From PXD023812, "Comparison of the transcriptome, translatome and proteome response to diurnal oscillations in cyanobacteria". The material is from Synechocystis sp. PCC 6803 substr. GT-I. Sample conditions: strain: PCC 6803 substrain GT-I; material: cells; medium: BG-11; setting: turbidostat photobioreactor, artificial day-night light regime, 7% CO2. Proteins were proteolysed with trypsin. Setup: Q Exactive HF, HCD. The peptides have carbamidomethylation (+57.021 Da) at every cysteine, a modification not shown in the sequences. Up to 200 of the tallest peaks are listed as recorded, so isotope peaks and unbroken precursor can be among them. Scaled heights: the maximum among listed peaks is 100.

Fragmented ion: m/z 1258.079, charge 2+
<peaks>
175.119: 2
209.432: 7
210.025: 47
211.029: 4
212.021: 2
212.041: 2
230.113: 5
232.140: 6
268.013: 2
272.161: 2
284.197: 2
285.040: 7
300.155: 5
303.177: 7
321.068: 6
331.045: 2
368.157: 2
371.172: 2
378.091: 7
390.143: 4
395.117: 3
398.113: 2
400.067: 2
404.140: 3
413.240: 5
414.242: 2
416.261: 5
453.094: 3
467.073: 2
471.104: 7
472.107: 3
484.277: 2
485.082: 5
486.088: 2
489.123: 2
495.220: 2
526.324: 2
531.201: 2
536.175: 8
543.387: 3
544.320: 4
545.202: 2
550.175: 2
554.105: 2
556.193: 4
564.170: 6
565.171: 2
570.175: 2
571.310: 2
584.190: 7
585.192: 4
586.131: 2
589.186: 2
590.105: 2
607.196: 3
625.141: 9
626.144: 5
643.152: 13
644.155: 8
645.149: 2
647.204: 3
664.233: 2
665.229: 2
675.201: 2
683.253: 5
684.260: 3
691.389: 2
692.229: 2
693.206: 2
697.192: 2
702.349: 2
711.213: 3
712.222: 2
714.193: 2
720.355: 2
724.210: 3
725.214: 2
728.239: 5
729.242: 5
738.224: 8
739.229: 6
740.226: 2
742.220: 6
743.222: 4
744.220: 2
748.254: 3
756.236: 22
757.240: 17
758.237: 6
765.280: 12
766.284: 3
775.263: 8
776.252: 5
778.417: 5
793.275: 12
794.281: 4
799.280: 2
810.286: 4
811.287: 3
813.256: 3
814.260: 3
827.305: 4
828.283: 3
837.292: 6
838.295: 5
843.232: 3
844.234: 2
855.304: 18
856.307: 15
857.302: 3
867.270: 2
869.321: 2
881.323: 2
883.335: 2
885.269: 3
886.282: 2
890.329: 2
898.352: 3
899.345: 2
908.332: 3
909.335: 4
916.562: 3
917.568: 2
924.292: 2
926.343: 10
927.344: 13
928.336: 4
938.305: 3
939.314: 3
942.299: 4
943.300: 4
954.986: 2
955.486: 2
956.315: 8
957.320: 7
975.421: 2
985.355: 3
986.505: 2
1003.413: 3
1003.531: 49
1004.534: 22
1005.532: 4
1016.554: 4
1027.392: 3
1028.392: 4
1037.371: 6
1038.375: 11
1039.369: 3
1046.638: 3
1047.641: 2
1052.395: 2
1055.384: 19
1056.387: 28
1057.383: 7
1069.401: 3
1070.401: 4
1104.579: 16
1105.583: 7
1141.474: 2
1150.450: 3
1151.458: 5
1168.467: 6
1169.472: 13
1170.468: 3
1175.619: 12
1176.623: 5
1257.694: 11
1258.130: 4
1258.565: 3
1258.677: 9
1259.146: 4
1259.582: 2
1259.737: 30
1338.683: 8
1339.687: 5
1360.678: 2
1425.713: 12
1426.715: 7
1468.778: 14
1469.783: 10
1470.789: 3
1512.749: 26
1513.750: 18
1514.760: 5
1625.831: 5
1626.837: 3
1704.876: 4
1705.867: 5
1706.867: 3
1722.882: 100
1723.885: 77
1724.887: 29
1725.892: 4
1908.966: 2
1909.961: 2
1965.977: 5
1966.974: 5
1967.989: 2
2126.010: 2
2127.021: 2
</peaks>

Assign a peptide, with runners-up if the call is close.
TQCCGWPISSYATPQSFQLAGR [very strong, 99%]

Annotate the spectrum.
y16 (1722.882), y16 isotope (1723.885), y9 (1003.531), y16 2nd isotope (1724.887), y14 (1512.749), y9 isotope (1004.534), y14 isotope (1513.750), y10 (1104.579), y13 (1425.713), y11 (1175.619), a6 (765.280), b6 (793.275), y12 (1338.683), b6-H2O (775.263), y10 isotope (1105.583), y3 (303.177), int CCG (378.091), y13 isotope (1426.715), int CCGW (564.170), y2 (232.140), y11 isotope (1176.623), y12 isotope (1339.687), y14 2nd isotope (1514.760), y7 (778.417), b6-NH3 (776.252), y16-NH3 (1705.867), b2 (230.113), y18 (1965.977), y15 (1625.831), y18 isotope (1966.974), y4 (416.261), y16-H2O (1704.876), y5 (544.320), b6 isotope (794.281), b3 (390.143), y9 2nd isotope (1005.532), y16 3rd isotope (1725.892), b8 (1003.413), b5 (607.196), y15 isotope (1626.837), int CGW (404.140), y16-NH3 isotope (1706.867), a6 isotope (766.284), y1 (175.119), y6 (691.389), a8 (975.421), y19 isotope (2127.021), y19 (2126.010), y17 isotope (1909.961), y18 2nd isotope (1967.989), b5-H2O (589.186), y17^2+ (954.986), b7 (890.329), b4 (550.175), y17^2+ isotope (955.486), y17 (1908.966), int CCGW isotope (565.171), y9-NH3 (986.505)

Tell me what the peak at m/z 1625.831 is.
The ion y15 accounts for m/z 1625.831: the last 15 residues (ISSYATPQSFQLAGR), charge 1+.

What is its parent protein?
Heterodisulfide reductase subunit B (hdrB, Q55771), residues 200 to 221.